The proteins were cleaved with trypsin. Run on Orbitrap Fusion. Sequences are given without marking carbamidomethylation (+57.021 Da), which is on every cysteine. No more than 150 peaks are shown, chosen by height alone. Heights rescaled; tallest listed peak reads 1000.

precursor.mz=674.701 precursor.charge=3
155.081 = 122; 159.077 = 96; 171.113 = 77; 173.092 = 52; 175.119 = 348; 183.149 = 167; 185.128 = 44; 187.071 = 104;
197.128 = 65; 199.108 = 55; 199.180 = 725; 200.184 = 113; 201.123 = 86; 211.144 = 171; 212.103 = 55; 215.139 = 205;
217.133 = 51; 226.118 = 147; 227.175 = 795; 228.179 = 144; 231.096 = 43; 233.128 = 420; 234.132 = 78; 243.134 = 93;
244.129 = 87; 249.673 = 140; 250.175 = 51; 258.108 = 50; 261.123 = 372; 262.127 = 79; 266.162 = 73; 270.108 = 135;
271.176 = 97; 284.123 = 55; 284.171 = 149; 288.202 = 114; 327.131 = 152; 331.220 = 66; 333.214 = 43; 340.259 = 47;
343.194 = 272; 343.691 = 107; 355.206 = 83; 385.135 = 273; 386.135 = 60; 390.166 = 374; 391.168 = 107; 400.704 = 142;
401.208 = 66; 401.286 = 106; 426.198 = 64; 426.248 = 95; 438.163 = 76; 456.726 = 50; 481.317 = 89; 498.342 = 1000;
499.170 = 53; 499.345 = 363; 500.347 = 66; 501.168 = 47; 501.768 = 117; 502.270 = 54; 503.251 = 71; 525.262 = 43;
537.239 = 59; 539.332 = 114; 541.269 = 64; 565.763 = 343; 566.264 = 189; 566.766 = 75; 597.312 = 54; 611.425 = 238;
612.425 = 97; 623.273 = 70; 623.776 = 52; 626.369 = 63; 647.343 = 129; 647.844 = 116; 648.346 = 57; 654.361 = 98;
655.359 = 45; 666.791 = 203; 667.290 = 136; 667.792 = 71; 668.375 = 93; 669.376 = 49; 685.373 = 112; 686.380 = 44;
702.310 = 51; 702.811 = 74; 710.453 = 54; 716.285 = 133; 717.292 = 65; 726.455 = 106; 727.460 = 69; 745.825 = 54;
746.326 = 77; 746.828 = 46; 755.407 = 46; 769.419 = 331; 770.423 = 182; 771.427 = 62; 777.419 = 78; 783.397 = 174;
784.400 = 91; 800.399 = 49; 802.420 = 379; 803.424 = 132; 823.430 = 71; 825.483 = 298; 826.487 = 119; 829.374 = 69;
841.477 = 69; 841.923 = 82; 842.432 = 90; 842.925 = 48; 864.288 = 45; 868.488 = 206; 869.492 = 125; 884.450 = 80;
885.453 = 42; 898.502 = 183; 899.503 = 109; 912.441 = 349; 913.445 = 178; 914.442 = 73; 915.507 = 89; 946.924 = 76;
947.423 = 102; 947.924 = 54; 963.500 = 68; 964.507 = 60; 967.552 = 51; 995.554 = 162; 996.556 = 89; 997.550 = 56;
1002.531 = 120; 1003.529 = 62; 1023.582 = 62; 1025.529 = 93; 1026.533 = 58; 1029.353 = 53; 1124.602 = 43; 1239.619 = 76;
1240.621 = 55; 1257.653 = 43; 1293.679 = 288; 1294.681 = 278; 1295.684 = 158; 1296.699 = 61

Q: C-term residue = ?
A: Lysine, i.e. K.

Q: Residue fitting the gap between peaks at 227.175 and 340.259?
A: Gap: 113.084 | Match: leucine or isoleucine (L/I) | Residue mass: 113.084

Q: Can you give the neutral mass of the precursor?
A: First m/z − 1.00728, then × 3: 2021.081 Da.

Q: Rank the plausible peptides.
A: LLLPYEPNDVVTELAAHK
Confidence: high, 99%

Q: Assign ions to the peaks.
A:
  199.180 a2
  200.184 a2 M+1
  227.175 b2
  228.179 b2 M+1
  266.162 y2-H2O
  284.171 y2
  327.131 int PND
  340.259 b3
  355.206 y3
  390.166 int PYE
  391.168 int PYE M+1
  426.198 int PNDV
  426.248 y4
  503.251 int LPYE
  539.332 y5
  647.343 y12^2+
  647.844 y12^2+ M+1
  648.346 y12^2+ M+2
  668.375 y6
  669.376 y6 M+1
  716.285 int PYEPND
  717.292 int PYEPND M+1
  769.419 y7
  770.423 y7 M+1
  771.427 y7 M+2
  841.923 y15^2+
  842.432 y15^2+ M+1
  868.488 y8
  869.492 y8 M+1
  967.552 y9
  1293.679 y12
  1294.681 y12 M+1
  1295.684 y12 M+2
Likely also present: GERPTLEEIVDKIGPFTSASDGTGDDAGPERR (5+, m/z 675.33): y1 175.119, b2 187.071, y2 331.220, b5 541.269, b6 654.361, y6 685.373, b7 783.397, y7 800.399, b8 912.441, b9 1025.529, b11 1239.619